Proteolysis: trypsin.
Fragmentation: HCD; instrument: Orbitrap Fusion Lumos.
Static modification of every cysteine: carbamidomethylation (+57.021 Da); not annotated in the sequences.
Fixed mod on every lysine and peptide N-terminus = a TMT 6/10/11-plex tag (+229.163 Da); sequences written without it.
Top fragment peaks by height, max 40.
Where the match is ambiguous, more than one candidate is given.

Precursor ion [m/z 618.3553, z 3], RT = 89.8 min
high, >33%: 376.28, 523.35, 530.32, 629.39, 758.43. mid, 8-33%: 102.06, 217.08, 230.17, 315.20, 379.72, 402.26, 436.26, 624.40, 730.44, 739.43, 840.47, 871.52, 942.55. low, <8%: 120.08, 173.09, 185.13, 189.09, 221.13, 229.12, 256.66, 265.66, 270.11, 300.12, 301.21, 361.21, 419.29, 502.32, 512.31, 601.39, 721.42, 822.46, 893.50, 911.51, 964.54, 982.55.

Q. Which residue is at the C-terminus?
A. K (lysine).

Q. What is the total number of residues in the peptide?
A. 13 amino acid residues.

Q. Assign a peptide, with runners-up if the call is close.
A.
* ATQVELAATDTFK (99%)

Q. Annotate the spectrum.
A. 102.06 = Imm-E; 120.08 = Imm-F; 173.09 = int. AT; 185.13 = int. LA; 189.09 = int. TD-CO; 217.08 = int. TD; 229.12 = int. VE; 230.17 = cleaved tag; 301.21 = b1; 361.21 = y4-H2O^2; 376.28 = y1; 402.26 = b2; 502.32 = a3; 512.31 = b3-H2O; 523.35 = y2; 530.32 = b3; 601.39 = a4; 624.40 = y3; 629.39 = b4; 721.42 = y4-H2O; 730.44 = a5; 739.43 = y4; 758.43 = b5; 822.46 = y5-H2O; 840.47 = y5; 871.52 = b6; 893.50 = y6-H2O; 911.51 = y6; 942.55 = b7; 964.54 = y7-H2O; 982.55 = y7

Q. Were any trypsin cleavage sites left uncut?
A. It has none.

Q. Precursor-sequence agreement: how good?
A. m/z calculated: 618.3522. Resulting error: +5.0 ppm.